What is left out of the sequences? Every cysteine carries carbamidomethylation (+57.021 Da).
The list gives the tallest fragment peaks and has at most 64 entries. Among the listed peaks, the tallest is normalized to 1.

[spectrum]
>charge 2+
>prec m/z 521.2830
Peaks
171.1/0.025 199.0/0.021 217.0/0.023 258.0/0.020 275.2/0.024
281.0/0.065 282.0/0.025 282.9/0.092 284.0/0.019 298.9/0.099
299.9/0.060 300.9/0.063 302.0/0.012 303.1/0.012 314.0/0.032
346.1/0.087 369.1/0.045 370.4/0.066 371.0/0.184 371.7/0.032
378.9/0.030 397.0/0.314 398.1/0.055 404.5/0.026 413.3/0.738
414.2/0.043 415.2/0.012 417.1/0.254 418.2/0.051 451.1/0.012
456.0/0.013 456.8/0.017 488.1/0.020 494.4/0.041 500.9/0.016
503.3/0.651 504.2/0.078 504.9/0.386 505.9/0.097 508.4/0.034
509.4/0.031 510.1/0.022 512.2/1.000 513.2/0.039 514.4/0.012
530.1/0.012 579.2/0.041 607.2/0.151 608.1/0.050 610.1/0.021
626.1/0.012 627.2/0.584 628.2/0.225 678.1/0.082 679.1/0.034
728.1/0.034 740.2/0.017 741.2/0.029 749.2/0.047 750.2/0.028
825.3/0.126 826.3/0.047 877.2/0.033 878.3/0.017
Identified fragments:
- y2, 275.2
- y3, 346.1
- y4, 417.1
- y6, 627.2
- y8, 825.3
- y8++, 413.3
- b2, 217.0
- b3, 314.0
- y2-NH3, 258.0
- b2-H2O, 199.0
- b4-H2O, 397.0
- b6-H2O, 607.2
- b7-H2O, 678.1
- b8-H2O, 749.2
- b9-H2O, 877.2
- b4-H2O iso1, 398.1
- y4 iso1, 418.2
- b6-H2O iso1, 608.1
- y6 iso1, 628.2
- b7-H2O iso1, 679.1
- b8-H2O iso1, 750.2
- y8 iso1, 826.3
Ranked matches: {"ESPTPIAAQK": 0.99}
PTMs: none
Monoisotopic mass: 1040.5502 Da
Error: +1.2 ppm
Intensity explained: 46%
Cleavages seen: 6 of 9

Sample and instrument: The sample was obtained from Ceratopteris richardii. Conditions of this sample: run type: fraction series; material: frond extract; extract: native extract, size exclusion chromatography. Cleaved with trypsin. For these measurements the instrument was Orbitrap Fusion. MS2 resolution: low (0.5 m/z tolerance).